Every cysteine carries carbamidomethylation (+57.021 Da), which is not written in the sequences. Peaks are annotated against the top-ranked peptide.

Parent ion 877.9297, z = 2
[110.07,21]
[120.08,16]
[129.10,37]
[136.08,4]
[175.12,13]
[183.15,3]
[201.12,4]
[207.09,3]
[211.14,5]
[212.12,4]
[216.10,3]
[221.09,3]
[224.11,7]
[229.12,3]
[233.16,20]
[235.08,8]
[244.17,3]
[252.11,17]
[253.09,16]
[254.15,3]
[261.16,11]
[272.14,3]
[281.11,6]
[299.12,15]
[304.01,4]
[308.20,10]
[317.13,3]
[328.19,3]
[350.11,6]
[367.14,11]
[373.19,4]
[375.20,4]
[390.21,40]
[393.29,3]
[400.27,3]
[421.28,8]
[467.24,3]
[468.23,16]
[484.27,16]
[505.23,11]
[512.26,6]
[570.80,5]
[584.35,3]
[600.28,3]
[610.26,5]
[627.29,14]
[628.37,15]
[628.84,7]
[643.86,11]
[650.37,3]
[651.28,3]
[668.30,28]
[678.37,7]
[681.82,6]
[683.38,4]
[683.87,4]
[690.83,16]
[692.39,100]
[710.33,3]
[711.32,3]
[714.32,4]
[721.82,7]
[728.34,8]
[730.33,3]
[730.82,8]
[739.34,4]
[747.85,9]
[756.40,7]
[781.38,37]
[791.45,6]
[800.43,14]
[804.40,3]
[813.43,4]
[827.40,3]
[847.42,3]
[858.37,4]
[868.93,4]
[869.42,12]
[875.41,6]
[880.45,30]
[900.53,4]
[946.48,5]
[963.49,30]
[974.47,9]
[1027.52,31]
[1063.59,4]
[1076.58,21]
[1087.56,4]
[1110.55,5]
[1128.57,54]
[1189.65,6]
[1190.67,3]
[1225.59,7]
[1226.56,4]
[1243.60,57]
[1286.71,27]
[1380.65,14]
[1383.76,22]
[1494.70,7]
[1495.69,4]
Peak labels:
| m/z | ion |
|---|---|
| 175.12 | y1 |
| 390.21 | y3 |
| 505.23 | y4 |
| 668.30 | y5 |
| 781.38 | y6 |
| 880.45 | y7 |
| 1027.52 | y8 |
| 1128.57 | y9 |
| 1243.60 | y10 |
| 1380.65 | y11 |
| 690.83 | y11++ |
| 1494.70 | y12 |
| 747.85 | y12++ |
| 804.40 | y13++ |
| 261.16 | b2 |
| 375.20 | b3 |
| 512.26 | b4 |
| 627.29 | b5 |
| 728.34 | b6 |
| 875.41 | b7 |
| 974.47 | b8 |
| 1087.56 | b9 |
| 272.14 | y2-NH3 |
| 373.19 | y3-NH3 |
| 651.28 | y5-NH3 |
| 1225.59 | y10-H2O |
| 1226.56 | y10-NH3 |
| 681.82 | y11-H2O++ |
| 739.34 | y12-NH3++ |
| 610.26 | b5-NH3 |
| 710.33 | b6-H2O |
| 711.32 | b6-NH3 |
| 858.37 | b7-NH3 |
| 233.16 | a2 |
| 484.27 | a4 |
| 946.48 | a8 |
| 868.93 | precursor-H2O++ |
| 869.42 | precursor-NH3++ |
| 216.10 | int TN |
| 224.11 | int NH-CO |
| 252.11 | int NH |
| 253.09 | int HD |
| 367.14 | int NHD |
| 110.07 | H immonium |
| 120.08 | F immonium |
| 136.08 | Y immonium |
Candidates: {"FLNHDTFVIYDTNR": "99%"}
Modified residues: none
Molecular formula: C80H115N21O24
Theoretical neutral mass: 1753.8424 Da
Error: +1.4 ppm
Precursor neutral mass: 1753.845 Da
Order not shown by the fragments: T12-N13

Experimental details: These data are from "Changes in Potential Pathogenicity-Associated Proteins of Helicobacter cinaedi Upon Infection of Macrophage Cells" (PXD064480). The sample was taken from Helicobacter cinaedi CCUG 18818 = ATCC BAA-847. Sample conditions: strain: ATCC BAA-847. Proteolysis was carried out with trypsin. Instrument for these spectra: Q Exactive HF.